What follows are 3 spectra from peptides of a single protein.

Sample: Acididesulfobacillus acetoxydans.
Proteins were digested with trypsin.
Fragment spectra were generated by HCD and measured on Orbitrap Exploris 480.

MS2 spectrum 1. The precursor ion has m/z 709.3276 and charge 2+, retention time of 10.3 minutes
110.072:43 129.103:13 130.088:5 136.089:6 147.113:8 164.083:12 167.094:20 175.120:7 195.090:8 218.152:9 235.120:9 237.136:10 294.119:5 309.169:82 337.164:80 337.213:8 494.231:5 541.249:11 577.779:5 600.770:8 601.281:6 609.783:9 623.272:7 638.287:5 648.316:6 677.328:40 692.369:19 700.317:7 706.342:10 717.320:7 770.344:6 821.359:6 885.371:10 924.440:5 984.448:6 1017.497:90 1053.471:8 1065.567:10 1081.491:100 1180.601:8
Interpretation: AAGHPVDFEEM(+15.99)AK
Probability: 99%
Ion assignments:
110.072 43 Imm-H
129.103 13 y1-H2O+
130.088 5 y1-NH3+
136.089 6 ?
147.113 8 y1+
164.083 12 ?
167.094 20 int(GH-CO)
175.120 7 ?
195.090 8 int(GH)
218.152 9 y2+
235.120 9 int(HP)
237.136 10 ?
294.119 5 ?
309.169 82 a4+
337.164 80 b4+
337.213 8 ?
494.231 5 y4+
541.249 11 y9++
577.779 5 y10-CH4SO++
600.770 8 y10-H2O++
601.281 6 ?
609.783 9 y10++
623.272 7 y5+
638.287 5 y11++
648.316 6 b7+
677.328 40 parent-CH4SO++
692.369 19 ?
700.317 7 parent-H2O++
706.342 10 y6-CH4SO+
717.320 7 ?
770.344 6 y6+
821.359 6 ?
885.371 10 y7+
924.440 5 b9+
984.448 6 y8+
1017.497 90 y9-CH4SO+
1053.471 8 b10+
1065.567 10 ?
1081.491 100 y9+
1180.601 8 ?

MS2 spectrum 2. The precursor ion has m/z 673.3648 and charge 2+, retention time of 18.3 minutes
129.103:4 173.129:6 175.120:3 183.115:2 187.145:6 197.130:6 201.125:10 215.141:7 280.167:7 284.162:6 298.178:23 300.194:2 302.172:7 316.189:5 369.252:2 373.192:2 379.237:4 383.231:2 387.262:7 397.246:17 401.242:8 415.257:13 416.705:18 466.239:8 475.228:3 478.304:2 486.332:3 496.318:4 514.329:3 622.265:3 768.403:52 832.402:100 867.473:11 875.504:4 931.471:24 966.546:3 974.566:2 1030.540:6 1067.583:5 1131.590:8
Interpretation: ITTVVPIM(+15.99)GGGER
Probability: 99%
Ion assignments:
129.103 4 ?
173.129 6 int(TV-CO)
175.120 3 y1+
183.115 2 int(TV-H2O)
187.145 6 a2+
197.130 6 b2-H2O+
201.125 10 int(TV)
215.141 7 b2+
280.167 7 ?
284.162 6 int(TTV-H2O)
298.178 23 b3-H2O+
300.194 2 int(TVV)
302.172 7 int(TTV)
316.189 5 b3+
369.252 2 ?
373.192 2 ?
379.237 4 ?
383.231 2 ?
387.262 7 a4+
397.246 17 b4-H2O+
401.242 8 int(TTVV)
415.257 13 b4+
416.705 18 y8++
466.239 8 y9++
475.228 3 y5+
478.304 2 ?
486.332 3 a5+
496.318 4 b5-H2O+
514.329 3 b5+
622.265 3 y6+
768.403 52 y8-CH4SO+
832.402 100 y8+
867.473 11 y9-CH4SO+
875.504 4 ?
931.471 24 y9+
966.546 3 y10-CH4SO+
974.566 2 ?
1030.540 6 y10+
1067.583 5 y11-CH4SO+
1131.590 8 y11+

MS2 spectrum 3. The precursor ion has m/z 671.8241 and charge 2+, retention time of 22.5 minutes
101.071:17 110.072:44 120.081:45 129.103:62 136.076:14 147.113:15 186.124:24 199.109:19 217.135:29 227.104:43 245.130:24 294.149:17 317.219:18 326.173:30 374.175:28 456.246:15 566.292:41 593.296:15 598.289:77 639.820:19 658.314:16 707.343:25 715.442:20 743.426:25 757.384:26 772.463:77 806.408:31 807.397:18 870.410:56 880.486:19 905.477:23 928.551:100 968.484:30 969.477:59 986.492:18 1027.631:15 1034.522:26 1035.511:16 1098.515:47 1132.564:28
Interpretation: FPEVYNEGLM(+15.99)K
Probability: 99%
Ion assignments:
101.071 17 ?
110.072 44 ?
120.081 45 Imm-F
129.103 62 y1-H2O+
136.076 14 Imm-Y
147.113 15 y1+
186.124 24 ?
199.109 19 ?
217.135 29 a2+
227.104 43 ?
245.130 24 b2+
294.149 17 y2+
317.219 18 ?
326.173 30 int(PEV)
374.175 28 b3+
456.246 15 ?
566.292 41 y10-CH4SO++
593.296 15 y5+
598.289 77 y10++
639.820 19 parent-CH4SO++
658.314 16 ?
707.343 25 y6+
715.442 20 ?
743.426 25 ?
757.384 26 ?
772.463 77 ?
806.408 31 y7-CH4SO+
807.397 18 ?
870.410 56 y7+
880.486 19 ?
905.477 23 y8-CH4SO+
928.551 100 ?
968.484 30 ?
969.477 59 y8+
986.492 18 ?
1027.631 15 ?
1034.522 26 y9-CH4SO+
1035.511 16 ?
1098.515 47 y9+
1132.564 28 ?
Further peaks fit a co-eluting peptide: GKTQENVQTVGVGDIAVVAK (3+), giving b2+ = 186.124 | y3+ = 317.219 | b6+ = 658.314 | y7+ = 715.442 | b7+ = 757.384 | y8+ = 772.463 | y10+ = 928.551 | b9+ = 986.492

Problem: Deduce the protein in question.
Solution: Global transcriptional regulator CodY (codY, A0A8S0XCK3).

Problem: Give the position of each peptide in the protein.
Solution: AAGHPVDFEEMAK (18-30), FPEVYNEGLMK (73-83), ITTVVPIMGGGER (112-124).

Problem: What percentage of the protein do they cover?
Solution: The sequence coverage is 37 of 262 residues, equal to 14%.